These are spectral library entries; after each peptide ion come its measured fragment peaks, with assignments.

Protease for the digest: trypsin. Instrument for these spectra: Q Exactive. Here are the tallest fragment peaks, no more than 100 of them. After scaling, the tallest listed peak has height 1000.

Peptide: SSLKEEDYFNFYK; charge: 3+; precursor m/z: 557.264
mz=101.071 int=24, mz=101.108 int=11 imm K, mz=103.055 int=54, mz=110.072 int=31, mz=119.050 int=76, mz=120.081 int=852 imm F, mz=129.066 int=102, mz=129.102 int=640 y1-H2O, mz=130.087 int=126 y1-NH3, mz=136.076 int=1000 imm Y,
mz=147.077 int=181 a2, mz=147.113 int=182 y1, mz=169.134 int=13, mz=171.113 int=10, mz=173.129 int=80 internal-SL-CO, mz=175.071 int=84 b2, mz=175.085 int=10, mz=185.165 int=114, mz=187.144 int=36, mz=195.113 int=25,
mz=197.128 int=28, mz=199.108 int=13, mz=201.124 int=14 internal-SL, mz=203.103 int=163, mz=213.125 int=12, mz=213.160 int=241, mz=215.139 int=37, mz=216.098 int=13, mz=234.124 int=109 internal-FN-CO, mz=240.135 int=31 internal-KE-H2O,
mz=241.082 int=23, mz=242.151 int=13, mz=242.186 int=64 internal-LK, mz=245.092 int=18, mz=247.111 int=576, mz=249.160 int=17, mz=251.102 int=25, mz=258.144 int=22 internal-KE, mz=262.119 int=260 internal-FN, mz=270.144 int=27 b3-H2O,
mz=283.145 int=93 internal-YF-CO, mz=292.166 int=25 y2-H2O, mz=310.176 int=249 y2, mz=311.139 int=30 internal-YF, mz=346.178 int=34, mz=356.108 int=30 internal-EED-H2O, mz=374.119 int=21 internal-EED, mz=409.188 int=75 internal-FNF, mz=425.182 int=71 internal-YFN, mz=433.187 int=39,
mz=457.246 int=125 y3, mz=484.203 int=14, mz=500.271 int=10 internal-LKEE, mz=502.215 int=60 internal-KEED, mz=527.287 int=13 b5-H2O, mz=545.298 int=54 b5, mz=554.260 int=67 y4-NH3, mz=571.287 int=174 y4, mz=615.301 int=50, mz=628.318 int=10,
mz=665.284 int=17, mz=674.334 int=45 b6, mz=701.332 int=16 y5-NH3, mz=718.357 int=204 y5, mz=771.344 int=17 b7-H2O, mz=789.360 int=130 b7, mz=881.415 int=53 y6, mz=996.438 int=15 y7, mz=1236.518 int=13 y9-H2O, mz=1254.529 int=20 y9,
mz=1382.615 int=18 y10, mz=1518.019 int=11
Assignment confidence: 99%